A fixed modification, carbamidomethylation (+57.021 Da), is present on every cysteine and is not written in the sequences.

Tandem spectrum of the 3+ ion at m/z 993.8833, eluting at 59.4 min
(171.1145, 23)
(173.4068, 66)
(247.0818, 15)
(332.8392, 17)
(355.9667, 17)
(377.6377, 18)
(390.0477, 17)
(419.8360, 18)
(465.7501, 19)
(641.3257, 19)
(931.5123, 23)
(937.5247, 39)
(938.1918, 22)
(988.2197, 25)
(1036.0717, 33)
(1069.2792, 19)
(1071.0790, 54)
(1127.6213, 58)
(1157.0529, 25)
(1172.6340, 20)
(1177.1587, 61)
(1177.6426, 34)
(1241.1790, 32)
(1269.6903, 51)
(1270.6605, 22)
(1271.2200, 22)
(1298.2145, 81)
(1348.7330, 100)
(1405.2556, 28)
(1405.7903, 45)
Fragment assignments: 1172.6340 -> y11, 1071.0790 -> y20^2+, 1127.6213 -> y21^2+, 1177.1587 -> y22^2+, 1241.1790 -> y23^2+, 1269.6903 -> y24^2+, 1298.2145 -> y25^2+, 1348.7330 -> y26^2+, 1405.2556 -> y27^2+, 171.1145 -> b2, 988.2197 -> prec-NH3^3+
Proposed peptide: AVLTGGQVIAEEVGLKLENATLDLLGEAR [90%]
Monoisotopic mass: 2978.6288 Da | Mass error: -0.2 ppm | Backbone bonds with an ion: 9 of 28 | From protein: Chaperonin GroEL (groEL2, A0A0D8FX83) | Neutral mass: 2978.628 Da | Cleavage: one end was not made by the enzyme

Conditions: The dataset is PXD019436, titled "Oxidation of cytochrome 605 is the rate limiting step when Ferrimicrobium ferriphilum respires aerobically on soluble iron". Biological source: Ferrimicrobium acidiphilum DSM 19497. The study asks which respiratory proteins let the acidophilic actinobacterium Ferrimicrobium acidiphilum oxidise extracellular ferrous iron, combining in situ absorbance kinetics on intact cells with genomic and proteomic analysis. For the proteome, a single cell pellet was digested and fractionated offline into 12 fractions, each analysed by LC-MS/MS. Experimental condition: strain: DSM 19497; material: cells. The proteins underwent trypsin digestion. Recorded with HCD fragmentation (instrument: Orbitrap Fusion).